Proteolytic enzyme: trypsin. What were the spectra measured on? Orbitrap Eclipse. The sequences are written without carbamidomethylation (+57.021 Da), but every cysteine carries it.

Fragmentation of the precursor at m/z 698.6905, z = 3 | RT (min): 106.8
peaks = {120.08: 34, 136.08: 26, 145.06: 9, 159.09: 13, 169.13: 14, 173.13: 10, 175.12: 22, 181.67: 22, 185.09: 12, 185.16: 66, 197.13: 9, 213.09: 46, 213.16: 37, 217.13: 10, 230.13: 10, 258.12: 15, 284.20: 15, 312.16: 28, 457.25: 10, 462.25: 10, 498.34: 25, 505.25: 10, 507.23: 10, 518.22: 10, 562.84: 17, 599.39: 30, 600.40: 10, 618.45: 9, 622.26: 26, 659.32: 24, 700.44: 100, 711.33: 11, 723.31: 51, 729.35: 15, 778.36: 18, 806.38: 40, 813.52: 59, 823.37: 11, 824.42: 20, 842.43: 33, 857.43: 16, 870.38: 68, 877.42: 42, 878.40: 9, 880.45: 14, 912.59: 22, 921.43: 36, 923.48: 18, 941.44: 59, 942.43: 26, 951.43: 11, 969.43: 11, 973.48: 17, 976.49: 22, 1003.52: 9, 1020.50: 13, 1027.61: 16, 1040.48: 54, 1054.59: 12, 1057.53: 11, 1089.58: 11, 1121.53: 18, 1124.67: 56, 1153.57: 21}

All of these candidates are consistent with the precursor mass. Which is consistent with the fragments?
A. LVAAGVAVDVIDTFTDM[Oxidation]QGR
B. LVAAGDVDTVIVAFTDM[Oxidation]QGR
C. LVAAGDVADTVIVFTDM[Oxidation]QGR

Answer: B, LVAAGDVDTVIVAFTDM[Oxidation]QGR. Matched b and y ions per candidate: 8 for A, 12 for B and 9 for C.

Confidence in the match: 0.99
Fragment matches:
120.08  imm(F)
175.12  y1
185.16  a2
213.16  b2
284.20  b3
507.23  y4
622.26  y5
723.31  y6
806.38  y7-CH4SO
824.42  b9-H2O
842.43  b9
870.38  y7
877.42  y8-CH4SO
923.48  b10-H2O
941.44  y18^2+
976.49  y9-CH4SO
1040.48  y9
1054.59  b11
1153.57  y10
Further peaks fit a co-eluting peptide: WAFTYATQPDVITTPLIR/3 at m/z 698.37, with b2 258.12, y4 498.34, y5 599.39, y6 700.44, y7 813.52, y8 912.59, y10 1124.67